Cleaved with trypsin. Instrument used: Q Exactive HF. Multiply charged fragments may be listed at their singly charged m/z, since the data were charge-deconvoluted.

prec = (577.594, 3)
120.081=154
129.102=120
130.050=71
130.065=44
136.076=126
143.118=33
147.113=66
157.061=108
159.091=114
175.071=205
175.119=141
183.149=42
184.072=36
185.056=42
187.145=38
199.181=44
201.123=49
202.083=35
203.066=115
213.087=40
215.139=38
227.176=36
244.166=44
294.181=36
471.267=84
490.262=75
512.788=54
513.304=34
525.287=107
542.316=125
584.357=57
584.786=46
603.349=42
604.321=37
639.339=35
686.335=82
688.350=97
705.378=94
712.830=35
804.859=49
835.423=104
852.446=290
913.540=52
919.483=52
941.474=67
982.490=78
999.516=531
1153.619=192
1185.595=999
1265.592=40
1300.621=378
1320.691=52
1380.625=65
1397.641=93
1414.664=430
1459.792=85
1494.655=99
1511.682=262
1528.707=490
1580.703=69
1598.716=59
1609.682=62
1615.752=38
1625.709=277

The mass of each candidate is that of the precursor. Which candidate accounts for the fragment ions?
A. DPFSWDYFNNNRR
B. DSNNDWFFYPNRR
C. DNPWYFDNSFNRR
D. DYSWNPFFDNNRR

B, sequence DSNNDWFFYPNRR.

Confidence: 99%
Assignments:
ion	m/z
F immonium	120.081
Y immonium	136.076
W immonium	159.091
a2	175.071
y1	175.119
int SN-H2O	184.072
b2-H2O	185.056
int SN	202.083
b2	203.066
y4-NH3	525.287
y4	542.316
y8-NH3++	584.786
y5-NH3	688.350
y5	705.378
y6-NH3	835.423
y6	852.446
y7-NH3	982.490
y7	999.516
y8	1185.595
y9	1300.621
y10-NH3	1397.641
y10	1414.664
y11-NH3	1511.682
y11	1528.707
y12-NH3	1598.716
y12	1615.752